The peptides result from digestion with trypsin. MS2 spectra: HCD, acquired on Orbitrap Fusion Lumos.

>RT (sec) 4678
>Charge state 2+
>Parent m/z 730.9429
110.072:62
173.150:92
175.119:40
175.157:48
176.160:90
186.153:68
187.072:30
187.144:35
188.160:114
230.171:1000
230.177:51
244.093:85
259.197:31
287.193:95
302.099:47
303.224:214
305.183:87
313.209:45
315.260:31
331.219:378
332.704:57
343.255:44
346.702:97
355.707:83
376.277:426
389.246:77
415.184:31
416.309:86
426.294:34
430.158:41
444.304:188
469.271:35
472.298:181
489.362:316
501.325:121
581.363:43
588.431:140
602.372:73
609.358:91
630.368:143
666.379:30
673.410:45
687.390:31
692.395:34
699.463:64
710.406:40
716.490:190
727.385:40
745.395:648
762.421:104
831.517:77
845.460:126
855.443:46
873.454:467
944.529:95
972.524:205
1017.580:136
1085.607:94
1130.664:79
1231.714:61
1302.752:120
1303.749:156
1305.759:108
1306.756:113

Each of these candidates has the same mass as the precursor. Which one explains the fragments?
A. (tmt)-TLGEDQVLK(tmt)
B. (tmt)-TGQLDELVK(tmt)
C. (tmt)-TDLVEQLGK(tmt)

A; (tmt)-TLGEDQVLK(tmt).

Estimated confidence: high, 99%
Matched peaks: int GE at 187.072 | tag ion at 230.171 | int DQ at 244.093 | int GED at 302.099 | a1 at 303.224 | b1 at 331.219 | y1 at 376.277 | int LGED at 415.184 | a2 at 416.309 | b2-H2O at 426.294 | int GEDQ at 430.158 | b2 at 444.304 | y2 at 489.362 | b3 at 501.325 | y3 at 588.431 | a4 at 602.372 | b4 at 630.368 | y4-NH3 at 699.463 | y4 at 716.490 | b5-H2O at 727.385 | b5 at 745.395 | y5 at 831.517 | a6 at 845.460 | b6-H2O at 855.443 | b6 at 873.454 | a7 at 944.529 | b7 at 972.524 | y7 at 1017.580 | b8 at 1085.607 | y8 at 1130.664